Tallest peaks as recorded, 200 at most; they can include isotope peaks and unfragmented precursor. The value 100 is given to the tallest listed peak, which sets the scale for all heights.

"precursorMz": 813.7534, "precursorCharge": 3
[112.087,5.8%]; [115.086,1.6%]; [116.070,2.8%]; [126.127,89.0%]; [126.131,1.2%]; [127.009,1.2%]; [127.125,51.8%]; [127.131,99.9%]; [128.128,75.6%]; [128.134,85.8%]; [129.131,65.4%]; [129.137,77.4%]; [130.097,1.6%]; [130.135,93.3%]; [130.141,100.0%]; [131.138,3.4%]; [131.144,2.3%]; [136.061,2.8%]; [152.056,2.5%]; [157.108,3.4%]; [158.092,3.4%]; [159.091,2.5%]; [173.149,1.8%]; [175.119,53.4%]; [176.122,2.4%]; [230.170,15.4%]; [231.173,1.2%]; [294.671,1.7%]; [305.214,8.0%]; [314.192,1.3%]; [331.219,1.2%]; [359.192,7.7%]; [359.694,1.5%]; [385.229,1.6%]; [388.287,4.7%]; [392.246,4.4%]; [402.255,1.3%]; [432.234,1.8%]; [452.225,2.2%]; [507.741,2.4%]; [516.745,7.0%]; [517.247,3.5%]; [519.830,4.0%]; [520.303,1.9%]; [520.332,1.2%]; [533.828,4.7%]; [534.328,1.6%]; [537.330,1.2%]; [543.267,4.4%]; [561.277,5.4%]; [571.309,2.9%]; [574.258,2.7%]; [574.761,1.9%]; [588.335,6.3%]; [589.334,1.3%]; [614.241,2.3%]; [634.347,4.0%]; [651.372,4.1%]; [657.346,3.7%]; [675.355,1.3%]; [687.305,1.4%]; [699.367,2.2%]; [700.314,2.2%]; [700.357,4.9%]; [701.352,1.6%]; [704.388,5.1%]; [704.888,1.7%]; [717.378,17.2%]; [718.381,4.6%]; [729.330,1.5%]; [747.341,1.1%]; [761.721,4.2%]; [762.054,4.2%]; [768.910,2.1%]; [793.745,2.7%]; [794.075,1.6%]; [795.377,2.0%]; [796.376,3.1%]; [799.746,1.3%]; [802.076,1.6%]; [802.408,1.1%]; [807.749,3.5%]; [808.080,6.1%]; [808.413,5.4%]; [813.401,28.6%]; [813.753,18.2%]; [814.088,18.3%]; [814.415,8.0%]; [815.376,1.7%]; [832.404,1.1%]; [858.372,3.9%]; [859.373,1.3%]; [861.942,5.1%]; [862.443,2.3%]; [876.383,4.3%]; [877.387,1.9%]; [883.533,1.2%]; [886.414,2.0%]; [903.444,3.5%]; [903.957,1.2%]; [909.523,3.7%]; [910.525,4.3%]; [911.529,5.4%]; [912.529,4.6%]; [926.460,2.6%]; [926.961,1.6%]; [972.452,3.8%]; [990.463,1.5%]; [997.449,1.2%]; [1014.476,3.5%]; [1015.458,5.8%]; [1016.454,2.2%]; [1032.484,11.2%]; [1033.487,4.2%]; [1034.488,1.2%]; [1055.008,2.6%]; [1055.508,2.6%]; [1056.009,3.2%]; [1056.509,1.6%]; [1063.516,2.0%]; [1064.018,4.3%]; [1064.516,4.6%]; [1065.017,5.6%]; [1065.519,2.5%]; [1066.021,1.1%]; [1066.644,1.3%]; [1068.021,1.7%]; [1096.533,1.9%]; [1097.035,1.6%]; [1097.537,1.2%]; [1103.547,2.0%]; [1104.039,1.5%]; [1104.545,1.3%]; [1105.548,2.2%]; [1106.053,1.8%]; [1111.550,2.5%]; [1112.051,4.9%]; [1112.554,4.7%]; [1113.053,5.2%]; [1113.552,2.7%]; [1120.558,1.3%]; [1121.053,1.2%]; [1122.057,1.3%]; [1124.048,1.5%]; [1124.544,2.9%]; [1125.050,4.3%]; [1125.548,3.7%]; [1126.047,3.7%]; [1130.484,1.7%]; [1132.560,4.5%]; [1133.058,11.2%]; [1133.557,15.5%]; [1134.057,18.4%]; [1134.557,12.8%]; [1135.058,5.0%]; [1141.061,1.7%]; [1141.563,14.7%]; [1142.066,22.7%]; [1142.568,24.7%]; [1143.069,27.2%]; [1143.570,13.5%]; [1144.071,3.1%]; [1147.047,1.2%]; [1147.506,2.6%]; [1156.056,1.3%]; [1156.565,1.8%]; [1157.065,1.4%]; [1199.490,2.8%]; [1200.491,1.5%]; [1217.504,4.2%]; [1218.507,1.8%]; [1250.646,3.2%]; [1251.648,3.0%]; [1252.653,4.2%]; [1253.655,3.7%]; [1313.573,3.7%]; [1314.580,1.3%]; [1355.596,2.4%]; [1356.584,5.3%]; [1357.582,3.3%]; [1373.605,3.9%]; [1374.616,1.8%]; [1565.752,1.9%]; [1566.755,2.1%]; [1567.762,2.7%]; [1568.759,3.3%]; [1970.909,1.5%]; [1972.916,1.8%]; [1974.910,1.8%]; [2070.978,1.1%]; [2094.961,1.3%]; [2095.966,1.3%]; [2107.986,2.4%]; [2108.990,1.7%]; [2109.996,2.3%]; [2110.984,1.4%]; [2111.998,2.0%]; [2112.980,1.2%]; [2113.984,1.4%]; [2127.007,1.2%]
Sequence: [TMTpro]-SQNK[TMTpro]PEDEADEWARR 0.99
PTMs: a TMTpro tag on the N-terminus and a TMTpro tag on K4 | Formula: C91[13C]14H165N27[15N]4O35 | Theoretical neutral mass: 2438.2435 Da | Explained intensity: 69% | Bond coverage: 13 of 14 | Organism: Homo sapiens | Observed mass: 2438.238 Da
Interpreted peaks: 175.119 is y1+; 331.219 is y2+; 402.255 is y3+; 588.335 is y4+; 294.671 is y4++; 717.378 is y5+; 359.192 is y5++; 832.404 is y6+; 903.444 is y7+; 452.225 is y7++; 1032.484 is y8+; 516.745 is y8++; 1147.506 is y9+; 574.258 is y9++; 1373.605 is y11+; 687.305 is y11++; 392.246 is b1+; 520.303 is b2+; 634.347 is b3+; 1066.644 is b4+; 533.828 is b4++; 704.388 is b7++; 768.910 is b8++; 861.942 is b10++; 926.460 is b11++; 157.108 is y1-H2O+; 158.092 is y1-NH3+; 314.192 is y2-NH3+; 385.229 is y3-NH3+; 571.309 is y4-NH3+; 699.367 is y5-H2O+; 700.357 is y5-NH3+; 815.376 is y6-NH3+; 886.414 is y7-NH3+; 1014.476 is y8-H2O+; 1015.458 is y8-NH3+; 507.741 is y8-H2O++; 1130.484 is y9-NH3+; 1355.596 is y11-H2O+; 1356.584 is y11-NH3+; 807.749 is prec-H2O+++; 808.080 is prec-NH3+++; 813.753 is prec+++; 543.267 is internal EWAR; 112.087 is imm. R-NH3; 159.091 is imm. W; 305.214 is intact tag; 126.127 is tag reporter; 126.131 is tag reporter; 127.125 is tag reporter; 127.131 is tag reporter; 128.128 is tag reporter; 128.134 is tag reporter; 129.131 is tag reporter; 129.137 is tag reporter; 130.135 is tag reporter; 130.141 is tag reporter; 131.138 is tag reporter; 131.144 is tag reporter; 176.122 is y1+ 13C; 359.694 is y5++ 13C; 517.247 is y8++ 13C; 534.328 is b4++ 13C; 574.761 is y9++ 13C; 589.334 is y4+ 13C; 704.888 is b7++ 13C; 718.381 is y5+ 13C; 808.413 is prec-NH3+++ 13C; 814.088 is prec+++ 13C; 814.415 is prec+++ 13C2; 862.443 is b10++ 13C; 926.961 is b11++ 13C; 1016.454 is y8-NH3+ 13C; 1033.487 is y8+ 13C; 1034.488 is y8+ 13C2; 1357.582 is y11-NH3+ 13C; 1374.616 is y11+ 13C

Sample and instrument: Origin (species): Homo sapiens. Cleavage enzyme: trypsin. Fragmentation: HCD; instrument: Orbitrap Exploris 480.